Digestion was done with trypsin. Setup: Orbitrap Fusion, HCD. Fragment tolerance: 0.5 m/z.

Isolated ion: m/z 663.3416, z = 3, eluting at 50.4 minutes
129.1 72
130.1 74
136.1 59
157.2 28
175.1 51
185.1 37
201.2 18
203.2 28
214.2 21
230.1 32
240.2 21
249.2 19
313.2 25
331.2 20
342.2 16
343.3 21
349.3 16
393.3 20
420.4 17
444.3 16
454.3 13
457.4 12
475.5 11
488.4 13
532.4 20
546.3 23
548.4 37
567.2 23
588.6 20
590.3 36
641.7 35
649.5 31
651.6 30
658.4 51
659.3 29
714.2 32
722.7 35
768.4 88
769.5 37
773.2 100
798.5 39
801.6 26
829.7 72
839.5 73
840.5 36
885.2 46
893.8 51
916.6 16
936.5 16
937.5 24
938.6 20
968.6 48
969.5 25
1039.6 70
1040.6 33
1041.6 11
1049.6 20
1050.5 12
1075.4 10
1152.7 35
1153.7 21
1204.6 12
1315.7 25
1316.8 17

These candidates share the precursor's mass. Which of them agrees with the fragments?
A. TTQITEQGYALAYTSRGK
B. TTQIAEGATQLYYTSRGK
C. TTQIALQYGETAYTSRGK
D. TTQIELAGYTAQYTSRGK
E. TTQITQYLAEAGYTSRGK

E
How many b and y ions does each candidate match? 8 for A, 7 for B, 7 for C, 10 for D and 16 for E.

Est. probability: 0.99
Fragment matches: y1-H2O 129.1, Y immonium 136.1, a2 175.1, b2 203.2, b3-H2O 313.2, b3 331.2, y3-NH3 343.3, y8²⁺ 420.4, b4 444.3, b8²⁺ 475.5, y5 548.4, y12²⁺ 658.4, y13²⁺ 722.7, y7 768.4, y7 M+1 769.5, y14²⁺ 773.2, y15²⁺ 829.7, y8 839.5, y8 M+1 840.5, y16²⁺ 893.8, y9 968.6, y9 M+1 969.5, y10 1039.6, y10 M+1 1040.6, y11 1152.7, y11 M+1 1153.7, y12 1315.7, y12 M+1 1316.8